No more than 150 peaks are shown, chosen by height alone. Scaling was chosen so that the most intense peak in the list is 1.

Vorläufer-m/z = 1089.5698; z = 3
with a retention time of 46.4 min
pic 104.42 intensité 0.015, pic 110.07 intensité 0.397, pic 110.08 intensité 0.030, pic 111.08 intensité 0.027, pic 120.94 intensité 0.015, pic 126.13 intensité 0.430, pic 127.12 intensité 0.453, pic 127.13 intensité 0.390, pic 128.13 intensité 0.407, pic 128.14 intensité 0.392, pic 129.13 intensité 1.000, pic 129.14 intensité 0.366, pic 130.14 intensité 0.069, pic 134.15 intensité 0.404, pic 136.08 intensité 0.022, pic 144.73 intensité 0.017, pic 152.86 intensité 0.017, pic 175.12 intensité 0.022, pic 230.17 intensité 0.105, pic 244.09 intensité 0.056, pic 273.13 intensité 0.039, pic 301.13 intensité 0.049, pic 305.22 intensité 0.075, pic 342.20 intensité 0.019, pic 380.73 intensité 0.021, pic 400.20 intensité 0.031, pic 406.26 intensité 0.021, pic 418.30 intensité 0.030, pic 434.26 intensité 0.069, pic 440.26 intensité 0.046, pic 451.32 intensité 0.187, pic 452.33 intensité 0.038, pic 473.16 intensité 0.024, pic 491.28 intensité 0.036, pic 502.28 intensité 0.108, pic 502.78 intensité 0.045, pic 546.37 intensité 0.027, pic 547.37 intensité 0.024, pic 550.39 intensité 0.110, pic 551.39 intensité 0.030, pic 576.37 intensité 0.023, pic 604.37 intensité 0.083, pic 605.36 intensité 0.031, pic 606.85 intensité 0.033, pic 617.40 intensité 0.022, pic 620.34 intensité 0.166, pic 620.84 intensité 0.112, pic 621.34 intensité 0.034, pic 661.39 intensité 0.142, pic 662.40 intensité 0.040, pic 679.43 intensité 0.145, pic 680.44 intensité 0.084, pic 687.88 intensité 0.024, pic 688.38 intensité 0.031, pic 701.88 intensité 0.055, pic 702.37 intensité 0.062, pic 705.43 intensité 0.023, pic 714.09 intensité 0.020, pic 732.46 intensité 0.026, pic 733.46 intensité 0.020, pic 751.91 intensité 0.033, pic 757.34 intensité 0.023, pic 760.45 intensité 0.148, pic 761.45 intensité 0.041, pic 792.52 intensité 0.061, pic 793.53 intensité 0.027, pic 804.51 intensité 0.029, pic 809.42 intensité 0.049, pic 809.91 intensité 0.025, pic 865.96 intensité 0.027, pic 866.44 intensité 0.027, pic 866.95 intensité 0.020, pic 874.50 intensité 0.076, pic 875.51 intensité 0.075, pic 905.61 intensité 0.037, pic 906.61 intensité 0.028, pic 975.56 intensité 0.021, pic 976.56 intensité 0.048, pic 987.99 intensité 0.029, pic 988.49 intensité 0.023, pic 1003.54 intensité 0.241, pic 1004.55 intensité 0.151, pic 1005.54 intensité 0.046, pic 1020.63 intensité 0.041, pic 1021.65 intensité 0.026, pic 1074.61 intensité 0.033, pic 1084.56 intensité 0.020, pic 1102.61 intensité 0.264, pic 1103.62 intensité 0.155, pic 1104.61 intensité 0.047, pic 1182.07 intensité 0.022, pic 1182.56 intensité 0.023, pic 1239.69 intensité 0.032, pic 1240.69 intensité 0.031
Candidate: [+304.2071]-EGLGVNEVHYVDNQDC[+57.0215]IDLIEVK[+304.2071]
Conf.: high
Molecular formula: C130[13C]14H230N32[15N]4O47S
Precursor error: +2.7 ppm
Share of listed intensity explained: 84%
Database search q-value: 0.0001
Organism: Mus musculus
Observed mass: 3265.688 Da
Fragment matches: 110.07 -> Imm-H, 111.08 -> Imm-H M+1, 126.13 -> tag reporter, 127.12 -> tag reporter, 127.13 -> tag reporter, 128.13 -> tag reporter, 128.14 -> tag reporter, 129.13 -> tag reporter, 129.14 -> tag reporter, 130.14 -> tag reporter, 134.15 -> tag reporter, 136.08 -> Imm-Y, 244.09 -> int. NE, 273.13 -> int. HY-28, 301.13 -> int. HY, 305.22 -> intact tag, 406.26 -> a1, 434.26 -> b1, 451.32 -> y1, 452.33 -> y1 M+1, 491.28 -> b2, 550.39 -> y2, 551.39 -> y2 M+1, 576.37 -> a3, 604.37 -> b3, 620.34 -> b9^2, 620.84 -> b9^2 M+1, 621.34 -> b9^2 M+2, 661.39 -> b4, 662.40 -> b4 M+1, 679.43 -> y3, 680.44 -> y3 M+1, 701.88 -> b10^2, 702.37 -> b10^2 M+1, 732.46 -> a5, 733.46 -> a5 M+1, 760.45 -> b5, 761.45 -> b5 M+1, 792.52 -> y4, 874.50 -> b6, 905.61 -> y5, 906.61 -> y5 M+1, 1003.54 -> b7, 1004.55 -> b7 M+1, 1005.54 -> b7 M+2, 1020.63 -> y6, 1102.61 -> b8, 1103.62 -> b8 M+1, 1104.61 -> b8 M+2

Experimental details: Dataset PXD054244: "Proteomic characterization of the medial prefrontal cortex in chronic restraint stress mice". Material from Mus musculus was analysed. Sample conditions: material: medial prefrontal cortex. The digesting enzyme was trypsin. The experiment used Orbitrap Fusion Lumos as its mass spectrometer.